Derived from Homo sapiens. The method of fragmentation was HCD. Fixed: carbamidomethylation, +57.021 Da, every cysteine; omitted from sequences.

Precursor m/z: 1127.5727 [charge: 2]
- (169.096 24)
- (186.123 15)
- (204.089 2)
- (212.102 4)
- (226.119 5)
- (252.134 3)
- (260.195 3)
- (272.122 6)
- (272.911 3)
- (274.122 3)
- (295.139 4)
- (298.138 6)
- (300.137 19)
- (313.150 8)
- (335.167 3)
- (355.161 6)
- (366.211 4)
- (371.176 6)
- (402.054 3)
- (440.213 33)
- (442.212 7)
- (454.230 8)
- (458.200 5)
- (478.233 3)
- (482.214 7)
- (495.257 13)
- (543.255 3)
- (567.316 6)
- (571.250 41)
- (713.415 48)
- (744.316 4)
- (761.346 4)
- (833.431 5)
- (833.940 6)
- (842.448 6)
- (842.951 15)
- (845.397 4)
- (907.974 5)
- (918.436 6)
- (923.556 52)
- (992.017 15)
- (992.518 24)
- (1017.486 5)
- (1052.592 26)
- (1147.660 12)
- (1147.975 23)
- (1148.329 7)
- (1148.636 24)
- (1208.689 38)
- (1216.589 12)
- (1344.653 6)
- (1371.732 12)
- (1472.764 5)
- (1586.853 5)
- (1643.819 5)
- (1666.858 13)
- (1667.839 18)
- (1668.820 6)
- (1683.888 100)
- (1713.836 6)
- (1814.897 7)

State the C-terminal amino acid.
Residue: lysine (K).

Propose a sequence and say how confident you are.
AAEPAMPNTYGVEPLPQEVLK
Confidence: almost certain, 99%

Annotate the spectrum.
1683.888: y15, 923.556: y8, 713.415: y6, 571.250: b6, 1208.689: y11, 440.213: b5, 1052.592: y9, 169.096: internal PA, 992.518: y18(2+) isotope, 300.137: internal PAM, 992.017: y18(2+), 1666.858: y15-17, 1371.732: y12, 313.150: internal PNT, 454.230: internal PQEV, 833.940: y15-17(2+), 272.122: b3, 842.448: y15(2+), 355.161: internal PQE, 298.138: internal AEP, 226.119: internal PQ, 907.974: y16(2+), 1586.853: y14, 833.431: y15-18(2+), 295.139: internal PNT-18, 212.102: internal PN, 543.255: a6, 260.195: y2